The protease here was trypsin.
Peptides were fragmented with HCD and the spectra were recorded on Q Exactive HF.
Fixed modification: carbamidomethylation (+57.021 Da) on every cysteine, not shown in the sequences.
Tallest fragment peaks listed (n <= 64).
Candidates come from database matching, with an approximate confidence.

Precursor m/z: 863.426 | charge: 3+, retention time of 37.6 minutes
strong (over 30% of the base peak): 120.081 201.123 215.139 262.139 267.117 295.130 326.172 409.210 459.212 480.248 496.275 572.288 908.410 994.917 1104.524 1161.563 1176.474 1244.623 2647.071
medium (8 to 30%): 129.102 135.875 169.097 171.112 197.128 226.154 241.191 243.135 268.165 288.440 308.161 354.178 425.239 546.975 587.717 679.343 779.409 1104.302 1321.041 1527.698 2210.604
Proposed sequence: ELTVANPAVLGTNM[Oxidation]GPVNDQAAFDK
Probability: 0.85
Modified residues: oxidation on M14
Molecular formula: C111H178N30O39S
Bonds covered: 8 of 24
Order taken from the database: E1-L2, T3-M14, P16-V17, N18-D19, Q20-A21, D24-K25
Labelled peaks: y11 (1161.563), a2 (215.139), y3 (409.210), b3-H2O (326.172), immonium F (120.081), y8 (908.410), y10 (1104.524), y4 (480.248), int. TV (201.123), b5-H2O (496.275), y2 (262.139), b8-NH3 (779.409), b4-H2O (425.239), int. PA (169.097), int. PAV (268.165), int. VA (171.112), b2 (243.135), y6 (679.343), y1-H2O (129.102), int. PV (197.128), int. ANPA (354.178)